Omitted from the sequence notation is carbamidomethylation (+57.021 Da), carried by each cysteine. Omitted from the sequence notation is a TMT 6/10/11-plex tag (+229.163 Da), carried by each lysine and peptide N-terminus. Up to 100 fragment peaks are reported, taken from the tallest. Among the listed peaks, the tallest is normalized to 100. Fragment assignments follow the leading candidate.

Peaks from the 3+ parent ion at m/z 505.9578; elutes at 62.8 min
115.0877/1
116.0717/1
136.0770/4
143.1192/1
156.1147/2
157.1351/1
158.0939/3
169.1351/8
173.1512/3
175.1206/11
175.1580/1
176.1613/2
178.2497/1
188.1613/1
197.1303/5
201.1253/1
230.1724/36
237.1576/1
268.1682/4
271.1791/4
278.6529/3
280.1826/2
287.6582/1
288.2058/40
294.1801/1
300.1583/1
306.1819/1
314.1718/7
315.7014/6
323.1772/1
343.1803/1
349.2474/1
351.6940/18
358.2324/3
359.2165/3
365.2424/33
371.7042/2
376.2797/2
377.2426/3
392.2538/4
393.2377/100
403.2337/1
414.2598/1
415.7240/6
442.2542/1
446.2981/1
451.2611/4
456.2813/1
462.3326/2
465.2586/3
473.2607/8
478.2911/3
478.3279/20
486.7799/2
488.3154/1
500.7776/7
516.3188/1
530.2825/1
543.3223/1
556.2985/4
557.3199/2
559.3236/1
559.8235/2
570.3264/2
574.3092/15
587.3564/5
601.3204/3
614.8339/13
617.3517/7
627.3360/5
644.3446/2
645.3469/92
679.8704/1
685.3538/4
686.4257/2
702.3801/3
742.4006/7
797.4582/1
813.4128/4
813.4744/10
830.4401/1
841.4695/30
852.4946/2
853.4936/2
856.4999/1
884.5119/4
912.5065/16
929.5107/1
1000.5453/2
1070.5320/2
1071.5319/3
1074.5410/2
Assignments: y1 = 175.1206; y2 = 288.2058; y3 = 403.2337; y4 = 516.3188; y6 = 686.4257; b2 2+ = 237.1576; b3 = 587.3564; b3 2+ = 294.1801; b4 = 702.3801; b4 2+ = 351.6940; b5 = 830.4401; b5 2+ = 415.7240; b6 = 929.5107; b6 2+ = 465.2586; b7 = 1000.5453; b7 2+ = 500.7776; b8 2+ = 557.3199; b9 2+ = 614.8339; y1-NH3 = 158.0939; y2-NH3 = 271.1791; y7-NH3 = 797.4582; b2-NH3 = 456.2813; b3-NH3 = 570.3264; b4-NH3 = 685.3538; b4-NH3 2+ = 343.1803; b5-NH3 = 813.4128; internal ALD = 300.1583; tag ion = 230.1724
Likeliest peptide: SRNDQVALDLR
Reliability: near certain
Explained intensity: 27%
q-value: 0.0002
Taxon: Desulfitobacterium hafniense
Measured neutral mass: 1514.852 Da
Stretches of unproven order: S1-R2

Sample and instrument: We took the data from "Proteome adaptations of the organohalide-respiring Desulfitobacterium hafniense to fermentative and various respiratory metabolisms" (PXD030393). Derived from Desulfitobacterium hafniense DCB-2. Conditions of this sample: strain: DCB-2; material: cells; extract: OFF-Gel peptide fraction; fraction: 07. Cleaved with trypsin. Setup: Orbitrap Fusion Lumos, HCD.